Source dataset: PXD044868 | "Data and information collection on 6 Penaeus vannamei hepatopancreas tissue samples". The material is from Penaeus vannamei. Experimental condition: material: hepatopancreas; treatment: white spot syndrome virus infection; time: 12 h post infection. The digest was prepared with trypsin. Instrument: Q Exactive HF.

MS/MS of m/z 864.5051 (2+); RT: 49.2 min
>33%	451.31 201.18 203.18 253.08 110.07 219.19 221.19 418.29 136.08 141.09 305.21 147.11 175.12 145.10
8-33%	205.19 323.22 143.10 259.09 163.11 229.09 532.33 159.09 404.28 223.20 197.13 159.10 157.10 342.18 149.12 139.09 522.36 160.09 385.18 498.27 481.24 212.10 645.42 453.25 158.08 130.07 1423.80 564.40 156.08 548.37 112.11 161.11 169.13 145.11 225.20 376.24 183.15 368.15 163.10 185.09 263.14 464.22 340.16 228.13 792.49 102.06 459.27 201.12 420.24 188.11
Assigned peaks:
- y1, 451.31
- y2, 564.40
- b1, 418.29
- b2, 532.33
- b3, 645.42
- b4, 792.49
- Imm-E, 102.06
- whole tag, 305.21
ID: (itraq8)-INIFENEIK(itraq8)
Confidence in the match: 0.70
Not ruled out: something else (prob. 0.30)